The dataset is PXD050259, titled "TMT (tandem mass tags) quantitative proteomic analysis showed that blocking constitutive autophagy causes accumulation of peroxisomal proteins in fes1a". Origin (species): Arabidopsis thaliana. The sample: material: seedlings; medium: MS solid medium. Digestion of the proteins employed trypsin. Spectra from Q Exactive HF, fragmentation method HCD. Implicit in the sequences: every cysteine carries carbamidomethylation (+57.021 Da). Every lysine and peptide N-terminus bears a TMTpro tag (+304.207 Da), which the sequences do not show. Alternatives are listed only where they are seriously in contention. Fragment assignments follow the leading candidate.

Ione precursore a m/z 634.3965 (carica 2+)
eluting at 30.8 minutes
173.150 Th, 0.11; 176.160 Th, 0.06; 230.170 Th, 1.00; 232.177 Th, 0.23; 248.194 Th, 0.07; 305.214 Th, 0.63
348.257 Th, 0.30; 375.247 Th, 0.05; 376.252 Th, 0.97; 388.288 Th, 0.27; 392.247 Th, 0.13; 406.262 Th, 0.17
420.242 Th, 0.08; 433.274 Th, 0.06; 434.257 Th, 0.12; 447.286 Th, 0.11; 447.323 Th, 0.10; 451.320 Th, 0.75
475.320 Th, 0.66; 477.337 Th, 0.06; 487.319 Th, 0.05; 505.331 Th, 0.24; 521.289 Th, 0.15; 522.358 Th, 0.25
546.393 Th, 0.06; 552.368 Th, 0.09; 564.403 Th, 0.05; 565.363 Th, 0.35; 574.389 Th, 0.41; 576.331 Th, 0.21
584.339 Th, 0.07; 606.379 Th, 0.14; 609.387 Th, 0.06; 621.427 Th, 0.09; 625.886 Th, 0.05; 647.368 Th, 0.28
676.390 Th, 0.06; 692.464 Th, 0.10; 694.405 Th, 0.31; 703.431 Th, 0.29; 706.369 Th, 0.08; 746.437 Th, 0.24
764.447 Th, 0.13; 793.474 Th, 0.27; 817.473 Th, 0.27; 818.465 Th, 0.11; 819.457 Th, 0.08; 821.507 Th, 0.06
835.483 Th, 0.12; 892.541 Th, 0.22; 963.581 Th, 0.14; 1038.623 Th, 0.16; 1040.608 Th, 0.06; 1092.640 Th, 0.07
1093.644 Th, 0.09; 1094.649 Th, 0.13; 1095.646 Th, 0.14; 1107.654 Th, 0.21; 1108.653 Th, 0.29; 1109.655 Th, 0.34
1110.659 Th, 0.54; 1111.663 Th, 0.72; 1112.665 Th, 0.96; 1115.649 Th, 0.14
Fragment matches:
m/z 451.320: y1
m/z 522.358: y2
m/z 621.427: y3
m/z 692.464: y4
m/z 821.507: y5
m/z 892.541: y6
m/z 376.252: b1
m/z 447.286: b2
m/z 576.331: b3
m/z 647.368: b4
m/z 746.437: b5
m/z 817.473: b6
m/z 505.331: y2-NH3
m/z 348.257: a1
m/z 625.886: precursor-NH3++
m/z 305.214: cleaved tag
Possible identities:
1. AAEAVAK - 0.99
Elemental formula: C44[13C]14H100N10[15N]4O16 | Monoisotopic mass: 1266.7793 Da | Matched intensity: 32% | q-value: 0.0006 | Source protein: At4g22000 (At4g22000, O65448) | Observed mass: 1266.778 Da | Stretches of unproven order: none